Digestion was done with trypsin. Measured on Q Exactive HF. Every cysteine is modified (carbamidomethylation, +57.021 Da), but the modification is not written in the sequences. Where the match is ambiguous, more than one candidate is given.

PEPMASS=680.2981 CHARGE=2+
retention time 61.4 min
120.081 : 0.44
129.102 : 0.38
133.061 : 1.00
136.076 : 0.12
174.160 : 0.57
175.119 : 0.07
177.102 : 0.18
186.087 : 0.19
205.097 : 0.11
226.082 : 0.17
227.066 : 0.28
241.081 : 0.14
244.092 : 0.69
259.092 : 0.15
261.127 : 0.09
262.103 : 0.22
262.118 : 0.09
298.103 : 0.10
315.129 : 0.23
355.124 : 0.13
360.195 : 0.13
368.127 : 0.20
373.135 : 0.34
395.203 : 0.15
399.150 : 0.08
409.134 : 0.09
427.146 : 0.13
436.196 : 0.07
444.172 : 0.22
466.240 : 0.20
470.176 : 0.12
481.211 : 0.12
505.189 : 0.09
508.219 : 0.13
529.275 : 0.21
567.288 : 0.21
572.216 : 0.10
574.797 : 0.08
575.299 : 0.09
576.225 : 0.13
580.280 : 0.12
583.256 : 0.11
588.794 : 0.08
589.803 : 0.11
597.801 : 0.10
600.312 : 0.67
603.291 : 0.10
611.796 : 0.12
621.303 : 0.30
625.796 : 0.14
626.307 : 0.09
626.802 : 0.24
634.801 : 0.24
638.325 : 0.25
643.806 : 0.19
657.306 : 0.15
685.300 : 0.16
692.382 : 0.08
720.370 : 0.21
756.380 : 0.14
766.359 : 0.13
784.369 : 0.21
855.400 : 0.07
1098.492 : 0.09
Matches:
1. GFGYM[Oxidation]LVANEEN - 0.99
Molecular formula: C59H86N14O21S
Mass error: +0.3 ppm
Explained intensity: 48%
Bond coverage: 8 of 11
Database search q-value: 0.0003
Measured neutral mass: 1358.582 Da
Order not fixed by the main ion series: G1-F2, Y4-M5, N9-E10
Annotation:
mz,ion
120.081,imm(F)
133.061,y1
136.076,imm(Y)
177.102,a2
205.097,b2
244.092,y2-H2O
262.103,y2
262.118,b3
315.129,int(ANE)
360.195,int(M[Oxidation]LV)
368.127,int(GYM[Oxidation])
373.135,y3-H2O
444.172,int(ANEE)
481.211,int(GYM[Oxidation]L)
505.189,y4
508.219,b5-CH4SO
572.216,b5
576.225,y5
621.303,b6-CH4SO
657.306,a6
685.300,b6
720.370,b7-CH4SO
766.359,b7-H2O
784.369,b7
855.400,b8
1098.492,b10